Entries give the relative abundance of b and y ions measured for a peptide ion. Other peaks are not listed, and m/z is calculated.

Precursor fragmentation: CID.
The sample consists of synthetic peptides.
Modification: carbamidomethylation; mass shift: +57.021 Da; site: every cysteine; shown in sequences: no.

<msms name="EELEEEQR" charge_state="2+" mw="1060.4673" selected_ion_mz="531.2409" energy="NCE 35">
<mz_values>175.119 259.092 303.178 345.656 372.177 402.198 432.220 466.720 501.219 561.263 630.262 690.305 759.304 803.389 887.363</mz_values>
<intensity_values>10 14 28 2 14 42 53 2 6 100 3 46 2 22 3</intensity_values>
<label>"y(1)+" "b(2)+" "y(2)+" "y(5)++" "b(3)+" "y(6)++" "y(3)+" "y(7)++" "b(4)+" "y(4)+" "b(5)+" "y(5)+" "b(6)+" "y(6)+" "b(7)+"</label>
</msms>

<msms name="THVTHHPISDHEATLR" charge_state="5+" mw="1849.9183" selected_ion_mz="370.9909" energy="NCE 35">
<mz_values>175.119 195.129 238.454 239.114 288.203 295.169 308.500 310.154 337.510 338.182 347.849 357.178 363.698 375.853 380.200 389.251 405.704 421.539 425.886 439.230 460.288 462.246 464.728 471.573 488.232 505.762 521.270 521.915 559.609 563.275 569.796 576.289 589.330 631.805</mz_values>
<intensity_values>18 5 4 9 14 2 7 2 5 7 4 68 52 4 100 30 2 46 7 2 30 5 93 14 7 5 14 4 4 18 5 16 11 2</intensity_values>
<label>"y(1)+" "y(3)++" "b(6)+++" "b(2)+" "y(2)+" "y(5)++" "b(8)+++" "y(8)+++" "b(9)+++" "b(3)+" "y(9)+++" "b(6)++" "y(6)++" "b(10)+++" "y(10)+++" "y(3)+" "b(7)++" "b(11)+++" "y(11)+++" "b(4)+" "y(4)+" "b(8)++" "y(8)++" "y(12)+++" "b(13)+++" "b(9)++" "y(9)++" "b(14)+++" "b(15)+++" "b(10)++" "y(10)++" "b(5)+" "y(5)+" "b(11)++"</label>
</msms>

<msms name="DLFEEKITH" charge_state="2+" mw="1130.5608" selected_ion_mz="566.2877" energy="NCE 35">
<mz_values>229.118 249.655 257.124 370.208 376.187 378.698 452.232 498.303 505.229 508.774 627.346 634.272 756.389 762.367 875.451 903.457 976.499</mz_values>
<intensity_values>11 4 8 11 6 2 100 13 5 29 27 5 41 2 10 32 21</intensity_values>
<label>"b(2)+" "y(4)++" "y(2)+" "y(3)+" "b(3)+" "y(6)++" "y(7)++" "y(4)+" "b(4)+" "y(8)++" "y(5)+" "b(5)+" "y(6)+" "b(6)+" "b(7)+" "y(7)+" "b(8)+"</label>
</msms>

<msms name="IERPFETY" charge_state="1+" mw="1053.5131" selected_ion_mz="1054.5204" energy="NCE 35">
<mz_values>399.235 496.288 559.240 643.356 656.293 772.399 812.394 873.446 941.436</mz_values>
<intensity_values>41 2 2 13 32 100 93 31 5</intensity_values>
<label>"b(3)+" "b(4)+" "y(4)+" "b(5)+" "y(5)+" "b(6)+" "y(6)+" "b(7)+" "y(7)+"</label>
</msms>

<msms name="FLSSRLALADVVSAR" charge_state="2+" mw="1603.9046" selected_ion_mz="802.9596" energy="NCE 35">
<mz_values>261.160 333.188 359.198 432.257 444.769 451.259 480.287 531.325 537.801 585.851 587.335 591.325 629.367 636.869 646.352 672.883 680.385 704.409 717.389 729.425 775.446 830.473 888.530 901.510 959.567 1014.594 1074.594 1173.663 1272.731 1359.763 1430.800</mz_values>
<intensity_values>2 2 1 4 1 2 2 94 3 3 2 10 7 3 11 21 2 4 16 3 17 11 8 18 7 22 100 9 10 2 11</intensity_values>
<label>"b(2)+" "y(3)+" "y(7)++" "y(4)+" "b(8)++" "y(9)++" "b(9)++" "y(5)+" "b(10)++" "y(11)++" "b(11)++" "b(5)+" "y(12)++" "b(12)++" "y(6)+" "y(13)++" "b(13)++" "b(6)+" "y(7)+" "y(14)++" "b(7)+" "y(8)+" "b(8)+" "y(9)+" "b(9)+" "y(10)+" "b(10)+" "b(11)+" "b(12)+" "b(13)+" "b(14)+"</label>
</msms>

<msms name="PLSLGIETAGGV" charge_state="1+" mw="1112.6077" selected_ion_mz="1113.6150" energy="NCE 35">
<mz_values>404.214 411.260 468.282 533.257 581.366 646.341 703.362 710.408 811.456 816.446 882.493 903.478 939.515 996.536 1016.562</mz_values>
<intensity_values>5 5 14 9 48 9 22 70 48 34 100 66 45 69 3</intensity_values>
<label>"y(5)+" "b(4)+" "b(5)+" "y(6)+" "b(6)+" "y(7)+" "y(8)+" "b(7)+" "b(8)+" "y(9)+" "b(9)+" "y(10)+" "b(10)+" "b(11)+" "y(11)+"</label>
</msms>

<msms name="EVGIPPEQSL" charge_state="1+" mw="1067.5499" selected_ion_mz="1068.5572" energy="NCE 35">
<mz_values>573.288 670.341 840.446 850.430 937.463</mz_values>
<intensity_values>1 100 6 5 4</intensity_values>
<label>"y(5)+" "y(6)+" "y(8)+" "b(8)+" "b(9)+"</label>
</msms>

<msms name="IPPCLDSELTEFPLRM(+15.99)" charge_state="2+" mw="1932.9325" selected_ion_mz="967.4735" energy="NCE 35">
<mz_values>468.228 532.291 581.312 679.360 696.339 733.863 783.371 808.402 813.879 862.405 884.951 909.450 910.932 912.413 1022.534 1025.497 1126.545 1151.577 1238.609 1255.588 1353.635 1402.656 1466.720 1723.803</mz_values>
<intensity_values>4 11 2 14 5 1 2 6 2 23 9 8 100 37 6 5 3 3 8 8 3 10 2 12</intensity_values>
<label>"b(4)+" "y(4)+" "b(5)+" "y(5)+" "b(6)+" "y(12)++" "b(7)+" "y(6)+" "y(13)++" "y(14)++" "b(15)++" "y(7)+" "y(15)++" "b(8)+" "y(8)+" "b(9)+" "b(10)+" "y(9)+" "y(10)+" "b(11)+" "y(11)+" "b(12)+" "y(12)+" "y(14)+"</label>
</msms>

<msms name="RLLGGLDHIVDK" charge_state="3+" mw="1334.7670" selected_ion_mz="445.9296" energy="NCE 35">
<mz_values>147.113 262.140 270.192 306.179 361.208 363.693 383.277 420.235 431.748 440.298 474.292 477.256 488.290 497.319 533.798 537.825 590.340 595.338 610.404 611.351 725.430 726.378 862.489</mz_values>
<intensity_values>12 10 2 32 19 12 5 3 61 36 32 1 36 22 2 27 2 100 12 15 35 21 10</intensity_values>
<label>"y(1)+" "y(2)+" "b(2)+" "y(5)++" "y(3)+" "y(6)++" "b(3)+" "y(7)++" "b(8)++" "b(4)+" "y(4)+" "y(9)++" "b(9)++" "b(5)+" "y(10)++" "b(10)++" "y(11)++" "b(11)++" "b(6)+" "y(5)+" "b(7)+" "y(6)+" "b(8)+"</label>
</msms>

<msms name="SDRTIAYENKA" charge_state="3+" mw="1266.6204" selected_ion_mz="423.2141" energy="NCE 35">
<mz_values>203.066 218.150 230.611 231.121 287.153 312.653 322.672 332.193 348.172 359.167 404.203 455.237 460.215 461.235 468.725 525.746 533.288 573.299 589.794 590.801 624.299 644.336 695.336 807.400 808.420</mz_values>
<intensity_values>2 1 2 3 17 100 47 21 72 4 41 8 10 55 13 2 8 47 15 5 80 48 37 4 1</intensity_values>
<label>"b(2)+" "y(2)+" "b(4)++" "y(4)++" "b(5)++" "y(5)++" "b(6)++" "y(3)+" "y(6)++" "b(3)+" "b(7)++" "y(8)++" "b(4)+" "y(4)+" "b(8)++" "b(9)++" "y(9)++" "b(5)+" "b(10)++" "y(10)++" "y(5)+" "b(6)+" "y(6)+" "b(7)+" "y(7)+"</label>
</msms>

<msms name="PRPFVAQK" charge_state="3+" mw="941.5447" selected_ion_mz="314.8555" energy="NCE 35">
<mz_values>147.113 173.608 223.142 249.645 254.161 275.171 296.676 299.179 334.698 345.203 346.208 398.727 423.253 445.277 498.282 592.345 597.351 668.388</mz_values>
<intensity_values>14 6 7 16 29 4 17 33 15 52 100 10 16 18 45 1 6 1</intensity_values>
<label>"y(1)+" "y(3)++" "y(4)++" "b(4)++" "b(2)+" "y(2)+" "y(5)++" "b(5)++" "b(6)++" "y(6)++" "y(3)+" "b(7)++" "y(7)++" "y(4)+" "b(4)+" "y(5)+" "b(5)+" "b(6)+"</label>
</msms>

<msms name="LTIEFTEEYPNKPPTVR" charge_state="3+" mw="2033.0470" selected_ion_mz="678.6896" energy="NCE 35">
<mz_values>215.139 454.769 457.266 536.301 569.341 600.822 604.334 665.344 715.867 789.402 853.923 910.465 960.989 963.467</mz_values>
<intensity_values>5 9 5 9 6 4 3 8 30 54 60 100 15 2</intensity_values>
<label>"b(2)+" "y(8)++" "b(4)+" "y(9)++" "y(5)+" "y(10)++" "b(5)+" "y(11)++" "y(12)++" "y(13)++" "y(14)++" "y(15)++" "y(16)++" "b(8)+"</label>
</msms>

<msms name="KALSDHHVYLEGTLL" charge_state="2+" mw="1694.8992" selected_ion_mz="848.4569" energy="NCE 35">
<mz_values>403.255 515.282 526.270 532.298 582.812 645.382 647.333 652.341 675.844 726.367 748.891 782.910 784.409 789.400 808.445 888.469 907.513 1044.572 1051.532 1164.616 1181.631 1293.659 1350.680 1383.690 1567.812</mz_values>
<intensity_values>1 9 1 3 5 5 18 5 6 41 2 100 10 6 9 19 2 3 11 14 10 8 2 2 1</intensity_values>
<label>"y(4)+" "b(5)+" "b(9)++" "y(5)+" "b(10)++" "y(6)+" "b(11)++" "b(6)+" "b(12)++" "b(13)++" "y(13)++" "b(14)++" "y(14)++" "b(7)+" "y(7)+" "b(8)+" "y(8)+" "y(9)+" "b(9)+" "b(10)+" "y(10)+" "b(11)+" "b(12)+" "y(12)+" "y(14)+"</label>
</msms>